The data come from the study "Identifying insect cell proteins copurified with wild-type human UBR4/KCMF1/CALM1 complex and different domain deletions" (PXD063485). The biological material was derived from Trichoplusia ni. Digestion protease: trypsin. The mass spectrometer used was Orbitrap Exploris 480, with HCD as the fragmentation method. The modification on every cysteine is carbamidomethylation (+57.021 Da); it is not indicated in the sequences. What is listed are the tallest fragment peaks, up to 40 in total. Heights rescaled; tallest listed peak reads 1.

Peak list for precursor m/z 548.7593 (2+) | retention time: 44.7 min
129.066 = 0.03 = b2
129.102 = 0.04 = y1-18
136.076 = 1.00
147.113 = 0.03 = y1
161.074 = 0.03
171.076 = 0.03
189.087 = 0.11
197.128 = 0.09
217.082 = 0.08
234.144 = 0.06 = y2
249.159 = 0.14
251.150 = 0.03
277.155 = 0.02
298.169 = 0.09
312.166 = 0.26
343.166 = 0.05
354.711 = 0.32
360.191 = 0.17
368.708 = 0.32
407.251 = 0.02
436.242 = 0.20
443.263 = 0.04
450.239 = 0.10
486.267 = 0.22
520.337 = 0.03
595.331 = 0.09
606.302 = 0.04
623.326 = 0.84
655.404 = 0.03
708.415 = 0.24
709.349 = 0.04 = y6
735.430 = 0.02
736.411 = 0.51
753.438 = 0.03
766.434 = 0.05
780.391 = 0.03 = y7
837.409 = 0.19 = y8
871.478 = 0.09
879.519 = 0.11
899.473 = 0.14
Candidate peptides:
#1 AGMGANDFVSK, probable, 90%
PTMs: none
Formula: C46H73N13O16S
Precursor error: +2.0 ppm
Explained intensity: 7%
Bonds covered: 6 of 10
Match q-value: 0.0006
Organism: Trichoplusia ni
Neutral mass: 1095.504 Da
Stretches of unproven order: A1-G2, N6-V9